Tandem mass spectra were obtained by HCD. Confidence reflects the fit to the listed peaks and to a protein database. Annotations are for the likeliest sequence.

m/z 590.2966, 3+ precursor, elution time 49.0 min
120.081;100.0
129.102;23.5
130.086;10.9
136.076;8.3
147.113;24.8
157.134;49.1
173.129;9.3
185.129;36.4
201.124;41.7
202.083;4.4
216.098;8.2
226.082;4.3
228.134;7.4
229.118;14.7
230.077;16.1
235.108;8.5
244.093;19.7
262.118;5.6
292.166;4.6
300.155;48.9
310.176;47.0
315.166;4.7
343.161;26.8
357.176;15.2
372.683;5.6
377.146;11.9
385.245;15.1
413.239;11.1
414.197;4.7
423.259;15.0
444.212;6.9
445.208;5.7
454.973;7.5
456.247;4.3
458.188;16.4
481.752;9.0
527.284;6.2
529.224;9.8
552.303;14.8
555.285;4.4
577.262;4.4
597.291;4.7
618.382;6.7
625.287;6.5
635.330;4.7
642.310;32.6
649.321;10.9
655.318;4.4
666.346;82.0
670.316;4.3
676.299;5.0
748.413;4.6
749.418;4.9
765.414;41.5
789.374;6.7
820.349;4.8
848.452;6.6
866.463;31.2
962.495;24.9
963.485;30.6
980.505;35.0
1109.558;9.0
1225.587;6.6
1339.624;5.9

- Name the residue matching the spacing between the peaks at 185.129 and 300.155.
  The interval measures 115.026 and matches aspartate (D), residue mass 115.027.

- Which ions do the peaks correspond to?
  147.113 [y_1 +K], 310.176 [y_2 +Y], 423.259 [y_3 +I], 552.303 [y_4 +E], 666.346 [y_5 +N], 765.414 [y_6 +V], 866.463 [y_7 +T], 980.505 [y_8 +N], 185.129 [b_2 +LA], 300.155 [b_3 +D], 413.239 [b_4 +I], 527.284 [b_5 +N], 642.310 [b_6 +D], 789.374 [b_7 +F], 129.102 [y_1-H2O], 130.086 [y_1-NH3], 292.166 [y_2-H2O], 649.321 [y_5-NH3], 848.452 [y_7-H2O], 962.495 [y_8-H2O], 963.485 [y_8-NH3], 481.752 [y_8-H2O^2], 1109.558 [y_9-H2O], 555.285 [y_9-H2O^2], 1339.624 [y_11-NH3], 670.316 [y_11-NH3^2], 625.287 [b_6-NH3], 157.134 [a_2], 385.245 [a_4], 173.129 [int(TV-CO)], 201.124 [int(TV)], 202.083 [int(ND-CO)], 216.098 [int(NT)], 226.082 [int(NE-H2O)], 228.134 [int(IN)], 229.118 [int(DI)], 230.077 [int(ND)], 244.093 [int(NE)], 262.118 [int(FN)], 315.166 [int(NTV)], 343.161 [int(DIN)], 357.176 [int(NEI)], 377.146 [int(NDF)], 414.197 [int(ADIN)], 444.212 [int(TVNE)], 456.247 [int(VNEI)], 458.188 [int(DIND)], 120.081 [immonium F], 136.076 [immonium Y]

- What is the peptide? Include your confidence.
  LADINDFNTVNEIYK
Confidence in the match: very strong, 99%

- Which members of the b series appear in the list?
  b2, b3, b4, b5, b6 and b7.

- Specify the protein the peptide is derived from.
  2-iminobutanoate/2-iminopropanoate deaminase (RIDA, P52758), residues 83 to 97.